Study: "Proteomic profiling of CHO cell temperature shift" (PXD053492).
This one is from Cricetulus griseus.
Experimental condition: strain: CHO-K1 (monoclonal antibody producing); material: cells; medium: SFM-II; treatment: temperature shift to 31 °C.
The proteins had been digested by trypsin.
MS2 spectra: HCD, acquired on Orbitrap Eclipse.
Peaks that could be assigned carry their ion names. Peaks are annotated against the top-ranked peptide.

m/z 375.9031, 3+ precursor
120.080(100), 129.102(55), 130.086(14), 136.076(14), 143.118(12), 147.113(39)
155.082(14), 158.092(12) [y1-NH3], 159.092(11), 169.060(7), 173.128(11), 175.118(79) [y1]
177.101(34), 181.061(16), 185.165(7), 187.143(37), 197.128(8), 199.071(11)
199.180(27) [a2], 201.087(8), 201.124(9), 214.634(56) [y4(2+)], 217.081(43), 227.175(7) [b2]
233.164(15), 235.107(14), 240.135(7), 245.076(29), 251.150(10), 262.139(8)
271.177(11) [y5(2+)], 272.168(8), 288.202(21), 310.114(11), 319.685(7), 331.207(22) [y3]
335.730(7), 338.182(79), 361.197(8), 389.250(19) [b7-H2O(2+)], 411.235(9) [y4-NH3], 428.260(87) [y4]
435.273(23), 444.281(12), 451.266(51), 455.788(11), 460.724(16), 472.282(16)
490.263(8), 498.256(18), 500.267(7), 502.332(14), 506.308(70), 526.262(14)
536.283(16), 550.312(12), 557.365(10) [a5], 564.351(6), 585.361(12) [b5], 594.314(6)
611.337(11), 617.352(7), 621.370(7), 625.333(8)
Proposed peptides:
#1 IIKETLPGVR, 98%
Modifications: none
Formula: C51H92N14O14
Share of listed intensity explained: 26%
Cleavages seen: 5 of 9
Observed mass: 1124.687 Da